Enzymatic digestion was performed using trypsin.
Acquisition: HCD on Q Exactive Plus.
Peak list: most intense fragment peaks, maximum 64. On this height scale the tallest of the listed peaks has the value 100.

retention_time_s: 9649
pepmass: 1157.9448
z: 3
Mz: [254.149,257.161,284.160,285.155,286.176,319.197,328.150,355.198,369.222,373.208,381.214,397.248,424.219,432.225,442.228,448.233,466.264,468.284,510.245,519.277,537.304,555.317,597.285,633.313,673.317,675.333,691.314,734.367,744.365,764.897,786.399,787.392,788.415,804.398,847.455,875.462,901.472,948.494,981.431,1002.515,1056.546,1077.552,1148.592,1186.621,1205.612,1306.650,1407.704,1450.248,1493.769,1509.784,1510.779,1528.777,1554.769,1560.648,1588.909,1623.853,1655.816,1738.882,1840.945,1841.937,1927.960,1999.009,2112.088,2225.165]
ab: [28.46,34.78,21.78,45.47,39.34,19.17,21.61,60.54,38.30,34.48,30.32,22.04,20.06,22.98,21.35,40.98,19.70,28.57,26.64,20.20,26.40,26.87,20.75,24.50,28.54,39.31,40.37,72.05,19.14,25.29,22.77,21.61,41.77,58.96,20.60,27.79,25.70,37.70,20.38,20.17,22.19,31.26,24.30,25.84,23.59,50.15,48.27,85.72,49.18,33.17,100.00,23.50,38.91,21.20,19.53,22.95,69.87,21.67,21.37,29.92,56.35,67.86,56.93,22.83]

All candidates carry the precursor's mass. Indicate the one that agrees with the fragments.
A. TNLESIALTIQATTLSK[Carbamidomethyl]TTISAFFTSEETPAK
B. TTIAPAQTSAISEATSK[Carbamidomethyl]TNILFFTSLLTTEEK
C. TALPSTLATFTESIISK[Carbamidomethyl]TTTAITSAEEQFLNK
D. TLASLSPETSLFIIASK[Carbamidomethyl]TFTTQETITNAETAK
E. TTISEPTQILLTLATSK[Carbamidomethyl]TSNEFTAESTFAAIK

D fits best. Ion types: b and y; matched: 1 for A, 1 for B, 1 for C, 23 for D and 0 for E.

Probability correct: 0.90
Peaks accounted for: {"b3+": 286.176, "y3+": 319.197, "internal PET": 328.150, "b4-H2O+": 355.198, "b4+": 373.208, "b5-H2O+": 468.284, "y5+": 519.277, "b6-H2O+": 555.317, "y6+": 633.313, "internal PETSLF": 675.333, "y7+": 734.367, "y8+": 847.455, "y9+": 948.494, "y19++": 1056.546, "y10+": 1077.552, "y21++": 1186.621, "y11+": 1205.612, "y12+": 1306.650, "y13+": 1407.704, "y26++": 1450.248, "y27++": 1493.769, "y14+": 1554.769, "y15+": 1655.816, "y16+": 1840.945, "y16+ M+1": 1841.937, "y17+": 1927.960, "y18+": 1999.009, "y19+": 2112.088, "y20+": 2225.165}